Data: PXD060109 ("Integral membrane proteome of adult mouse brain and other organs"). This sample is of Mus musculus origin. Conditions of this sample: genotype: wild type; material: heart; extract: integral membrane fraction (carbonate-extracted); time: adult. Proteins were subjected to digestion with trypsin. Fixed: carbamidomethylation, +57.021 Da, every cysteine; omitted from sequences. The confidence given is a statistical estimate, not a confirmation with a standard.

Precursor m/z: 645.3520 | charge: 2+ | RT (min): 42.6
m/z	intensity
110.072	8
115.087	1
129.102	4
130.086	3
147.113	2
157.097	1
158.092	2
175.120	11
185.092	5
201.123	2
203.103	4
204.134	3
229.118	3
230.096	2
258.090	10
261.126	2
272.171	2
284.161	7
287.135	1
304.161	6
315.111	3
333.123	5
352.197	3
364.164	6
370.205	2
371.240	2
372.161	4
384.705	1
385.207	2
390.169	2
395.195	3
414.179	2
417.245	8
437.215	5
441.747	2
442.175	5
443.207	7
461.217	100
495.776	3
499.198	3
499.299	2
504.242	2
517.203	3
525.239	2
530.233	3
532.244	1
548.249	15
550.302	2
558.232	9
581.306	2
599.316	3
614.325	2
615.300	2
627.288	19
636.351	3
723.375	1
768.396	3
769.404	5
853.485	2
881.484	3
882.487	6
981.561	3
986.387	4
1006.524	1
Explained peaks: y1 +K (147.113); y7 (853.485); y8^2 +H (495.776); b2 +(+27.99)-TV (229.118); b4 +AH (437.215); b5 +I (550.302); b9 (1006.524); y1-H2O (129.102); y1-NH3 (130.086); y6-NH3 (723.375); a2 (201.123); prec-H2O^2 (636.351); imm. H (110.072)
Proposed sequence: (+27.99)-TVAHIQTVQHK, probability 25%; else T(+27.99)VAHIQTVQHK, probability 10%
The doubt is over which residue is modified.
Measured neutral mass: 1288.689 Da